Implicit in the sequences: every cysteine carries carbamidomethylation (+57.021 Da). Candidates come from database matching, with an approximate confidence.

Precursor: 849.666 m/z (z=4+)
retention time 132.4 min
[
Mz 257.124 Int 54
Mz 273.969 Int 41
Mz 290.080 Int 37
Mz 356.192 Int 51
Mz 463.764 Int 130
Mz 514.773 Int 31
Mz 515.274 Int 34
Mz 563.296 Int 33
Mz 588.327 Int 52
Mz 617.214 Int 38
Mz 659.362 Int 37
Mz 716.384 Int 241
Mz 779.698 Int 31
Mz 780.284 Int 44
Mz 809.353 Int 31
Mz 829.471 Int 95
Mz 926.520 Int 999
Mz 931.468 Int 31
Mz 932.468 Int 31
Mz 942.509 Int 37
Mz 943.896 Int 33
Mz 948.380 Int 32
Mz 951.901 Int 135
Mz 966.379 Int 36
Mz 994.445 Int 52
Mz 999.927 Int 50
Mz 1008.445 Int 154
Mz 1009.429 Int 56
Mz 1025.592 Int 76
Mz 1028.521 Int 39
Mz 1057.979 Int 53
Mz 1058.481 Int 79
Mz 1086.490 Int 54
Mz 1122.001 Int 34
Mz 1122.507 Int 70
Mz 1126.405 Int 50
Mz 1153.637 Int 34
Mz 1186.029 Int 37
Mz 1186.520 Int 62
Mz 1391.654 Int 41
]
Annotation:
  257.124 int GAQ
  356.192 int VGAQ
  463.764 y9 2+
  588.327 y5
  617.214 b6
  659.362 y6
  716.384 y7
  780.284 b7
  809.353 b14 2+
  829.471 y8
  926.520 y9
  948.380 b9-H2O
  951.901 b18 2+
  966.379 b9
  999.927 b19-NH3 2+
  1008.445 b19 2+
  1025.592 y10
  1057.979 b20 2+
  1058.481 b20 2+ isotope
  1086.490 b21 2+
  1122.001 b22 2+
  1122.507 b22 2+ isotope
  1153.637 y11
  1186.029 b23 2+
Best match: GGSM[Oxidation]HMYSVKN[Deamidated]NFFGGNGIVGAQVPIGAGLGWR
How sure: speculative
Not ruled out: GGSMHM[Oxidation]YSVKNNFFGGN[Deamidated]GIVGAQVPIGAGLGWR (speculative); GGSMHM[Oxidation]YSVKN[Deamidated]NFFGGNGIVGAQVPIGAGLGWR (speculative); GGSMHM[Oxidation]YSVKNN[Deamidated]FFGGNGIVGAQVPIGAGLGWR (speculative)
The doubt is over which residue is modified.
Observed mass: 3394.635 Da

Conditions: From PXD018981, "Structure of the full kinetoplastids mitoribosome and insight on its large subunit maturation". The study covers Leishmania tarentolae and Trypanosoma cruzi cruzi. The digestion used trypsin. Spectra were acquired on Q Exactive.